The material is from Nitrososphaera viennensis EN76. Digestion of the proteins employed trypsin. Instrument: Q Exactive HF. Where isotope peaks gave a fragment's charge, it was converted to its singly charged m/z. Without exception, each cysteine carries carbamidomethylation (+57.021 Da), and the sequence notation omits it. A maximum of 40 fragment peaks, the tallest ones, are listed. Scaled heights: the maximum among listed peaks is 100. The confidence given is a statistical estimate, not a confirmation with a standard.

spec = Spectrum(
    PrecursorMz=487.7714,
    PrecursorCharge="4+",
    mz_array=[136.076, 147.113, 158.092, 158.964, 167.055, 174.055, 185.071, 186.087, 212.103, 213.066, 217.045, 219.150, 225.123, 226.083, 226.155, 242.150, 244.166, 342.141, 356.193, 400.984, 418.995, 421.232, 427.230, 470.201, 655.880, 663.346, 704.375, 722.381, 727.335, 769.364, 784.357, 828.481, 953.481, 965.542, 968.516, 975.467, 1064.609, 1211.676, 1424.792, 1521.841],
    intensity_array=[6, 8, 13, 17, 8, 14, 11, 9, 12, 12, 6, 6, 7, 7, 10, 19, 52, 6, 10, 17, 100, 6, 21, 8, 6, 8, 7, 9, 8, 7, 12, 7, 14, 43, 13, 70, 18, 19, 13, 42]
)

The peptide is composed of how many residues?
17 amino acid residues.

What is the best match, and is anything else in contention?
IQNAPNVFVHEEVKVPK
Confidence in the match: 0.99

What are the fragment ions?
147.113 y1 | 225.123 b2-NH3 | 226.155 y2-H2O | 242.150 b2 | 244.166 y2 | 356.193 b3 | 427.230 b4 | 655.880 y11++ | 828.481 y7 | 965.542 y8 | 1064.609 y9 | 1211.676 y10 | 1424.792 y12 | 1521.841 y13